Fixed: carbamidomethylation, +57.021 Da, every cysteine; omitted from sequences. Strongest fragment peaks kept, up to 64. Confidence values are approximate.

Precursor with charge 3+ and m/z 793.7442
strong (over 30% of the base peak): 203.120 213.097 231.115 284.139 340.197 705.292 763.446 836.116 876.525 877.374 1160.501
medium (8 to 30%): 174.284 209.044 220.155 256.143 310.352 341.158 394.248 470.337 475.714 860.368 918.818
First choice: VMIPGGKPVGGLIPWTASYNQGH (90%)
Mods: none
Elemental formula: C109H167N29O29S
Error: -4.1 ppm
Explained intensity: 55%
Bonds covered: 6 of 22
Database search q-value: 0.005
Protein: Uncharacterized protein (NITMOv2_4475, A0A0K2GIZ3)
Protein positions: 196-218
Peptide ends: one end was not made by the enzyme
What each peak is:
203.120 → a2
213.097 → y2
231.115 → b2
256.143 → int(PW-CO)
284.139 → int(PW)
340.197 → int(PGGK)
341.158 → y3
705.292 → y6
877.374 → y8
1160.501 → y10

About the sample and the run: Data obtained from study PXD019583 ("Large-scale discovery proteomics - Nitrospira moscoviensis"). Species: Nitrospira moscoviensis. Sample details: run type: fraction series; strain: M-1; genome: NZ_CP011801.1; material: cells; medium: NOB mineral salts medium with nitrite; setting: membrane bioreactor, steady state; extract: soluble protein fraction, high pH reversed-phase fractionated; fraction: high pH fraction 7. The proteins had been digested by trypsin. Acquired on Q Exactive.